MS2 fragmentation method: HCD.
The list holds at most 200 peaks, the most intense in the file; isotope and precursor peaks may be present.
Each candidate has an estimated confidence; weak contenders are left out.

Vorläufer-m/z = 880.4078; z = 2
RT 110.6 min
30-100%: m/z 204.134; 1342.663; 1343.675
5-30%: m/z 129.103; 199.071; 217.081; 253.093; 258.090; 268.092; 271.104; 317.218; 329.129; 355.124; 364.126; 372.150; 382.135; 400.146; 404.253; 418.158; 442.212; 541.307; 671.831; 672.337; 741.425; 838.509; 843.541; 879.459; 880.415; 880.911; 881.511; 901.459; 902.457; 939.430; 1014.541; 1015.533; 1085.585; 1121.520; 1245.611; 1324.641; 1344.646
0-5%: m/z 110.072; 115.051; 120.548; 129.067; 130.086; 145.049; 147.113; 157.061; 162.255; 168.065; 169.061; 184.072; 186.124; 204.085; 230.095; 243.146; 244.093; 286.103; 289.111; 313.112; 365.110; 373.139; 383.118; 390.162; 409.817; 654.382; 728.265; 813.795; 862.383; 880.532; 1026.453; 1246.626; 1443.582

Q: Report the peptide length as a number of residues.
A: Peptide length = 17 residues.

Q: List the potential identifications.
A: GGSSEPC(cam)ALC(cam)SLHSIGK
Confidence: 99%
Also possible: none found

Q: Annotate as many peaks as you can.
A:
y(12)+ 1342.663
y(12)+ 13C 1343.675
y(2)+ 204.134
y(8)+ 901.459
y(10)+ 1085.585
y(5)+ 541.307
y(4)+ 404.253
y(9)+ 1014.541
b(5)+ 418.158
precursor++ 880.415
y(12)++ 671.831
b(5)-H2O+ 400.146
y(7)+ 741.425
b(4)-H2O+ 271.104
internal SE-H2O 199.071
internal PC(cam)A 329.129
internal PC(cam) 258.090
internal PC(cam)AL 442.212
y(3)+ 317.218
precursor++ 13C 880.911
y(8)+ 13C 902.457
y(12)-H2O+ 1324.641
y(12)++ 13C 672.337
y(1)-H2O+ 129.103
y(11)+ 1245.611
internal SE 217.081
b(14)+ 1443.582
b(8)-H2O+ 728.265
b(3)-H2O+ 184.072
y(1)+ 147.113
y(6)+ 654.382
b(4)+ 289.111
a(5)+ 390.162
internal PC(cam)-CO 230.095
y(2)-H2O+ 186.124
y(1)-NH3+ 130.086
b(2)+ 115.051
imm. H 110.072

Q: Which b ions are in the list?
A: b2, b4, b5 and b14.

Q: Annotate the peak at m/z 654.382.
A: m/z 654.382 is assigned as y(6)+, that is, the last 6 residues (LHSIGK), charge 1+.

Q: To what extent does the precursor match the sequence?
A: From the calculated m/z, 880.4087, an error of -1.1 ppm follows.